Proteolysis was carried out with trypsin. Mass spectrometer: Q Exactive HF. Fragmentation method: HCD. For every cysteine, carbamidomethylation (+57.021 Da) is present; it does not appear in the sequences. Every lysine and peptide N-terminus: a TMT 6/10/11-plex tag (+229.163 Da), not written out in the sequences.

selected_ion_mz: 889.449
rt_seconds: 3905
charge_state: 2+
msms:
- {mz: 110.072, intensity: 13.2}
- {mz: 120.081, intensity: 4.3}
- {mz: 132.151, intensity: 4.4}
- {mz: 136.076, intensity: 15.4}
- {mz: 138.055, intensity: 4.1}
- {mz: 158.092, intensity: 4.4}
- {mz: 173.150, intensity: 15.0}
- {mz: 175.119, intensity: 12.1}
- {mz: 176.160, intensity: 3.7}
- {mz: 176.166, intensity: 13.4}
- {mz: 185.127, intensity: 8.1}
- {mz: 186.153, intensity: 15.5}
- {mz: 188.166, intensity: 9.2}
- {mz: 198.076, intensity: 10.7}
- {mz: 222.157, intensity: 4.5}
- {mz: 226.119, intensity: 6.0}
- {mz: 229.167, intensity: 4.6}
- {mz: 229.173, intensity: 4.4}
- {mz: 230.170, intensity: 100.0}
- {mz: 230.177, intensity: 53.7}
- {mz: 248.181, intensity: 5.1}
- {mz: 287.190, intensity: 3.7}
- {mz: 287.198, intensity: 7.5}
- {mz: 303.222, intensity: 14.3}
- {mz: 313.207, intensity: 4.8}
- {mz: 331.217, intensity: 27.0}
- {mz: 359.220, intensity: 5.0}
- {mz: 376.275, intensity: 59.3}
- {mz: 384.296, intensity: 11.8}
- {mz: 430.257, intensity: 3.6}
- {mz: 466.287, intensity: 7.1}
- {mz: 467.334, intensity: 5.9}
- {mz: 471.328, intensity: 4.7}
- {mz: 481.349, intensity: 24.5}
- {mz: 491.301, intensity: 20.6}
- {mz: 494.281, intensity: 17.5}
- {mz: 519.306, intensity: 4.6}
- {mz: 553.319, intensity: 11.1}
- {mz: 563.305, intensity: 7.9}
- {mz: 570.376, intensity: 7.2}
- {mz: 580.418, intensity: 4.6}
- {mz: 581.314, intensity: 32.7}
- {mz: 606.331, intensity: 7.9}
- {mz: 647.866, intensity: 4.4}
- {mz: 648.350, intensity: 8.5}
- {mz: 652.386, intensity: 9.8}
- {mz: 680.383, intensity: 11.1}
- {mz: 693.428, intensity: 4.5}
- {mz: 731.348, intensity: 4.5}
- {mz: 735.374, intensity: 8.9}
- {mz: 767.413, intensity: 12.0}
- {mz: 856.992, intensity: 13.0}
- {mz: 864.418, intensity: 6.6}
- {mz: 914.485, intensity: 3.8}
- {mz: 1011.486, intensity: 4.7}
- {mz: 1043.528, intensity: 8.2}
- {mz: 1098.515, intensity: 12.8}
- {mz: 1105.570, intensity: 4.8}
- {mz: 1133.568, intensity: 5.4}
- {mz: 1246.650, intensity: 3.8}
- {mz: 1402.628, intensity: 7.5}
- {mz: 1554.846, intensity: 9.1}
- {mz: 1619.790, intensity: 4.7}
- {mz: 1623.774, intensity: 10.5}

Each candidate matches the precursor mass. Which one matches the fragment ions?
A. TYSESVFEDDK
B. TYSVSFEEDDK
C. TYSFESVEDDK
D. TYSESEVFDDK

TYSVSFEEDDK, listed as B. Matches (b and y ions) = 9 for A, 15 for B, 9 for C and 7 for D.

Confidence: 0.99
Assignments:
376.275 → y(1)
491.301 → y(2)
606.331 → y(3)
735.374 → y(4)
864.418 → y(5)
1011.486 → y(6)
1098.515 → y(7)
331.217 → b(1)
494.281 → b(2)
581.314 → b(3)
680.383 → b(4)
767.413 → b(5)
914.485 → b(6)
1043.528 → b(7)
1402.628 → b(10)
563.305 → b(3)-18
303.222 → a(1)
466.287 → a(2)
553.319 → a(3)
652.386 → a(4)
120.081 → imm. F
136.076 → imm. Y
230.170 → tag ion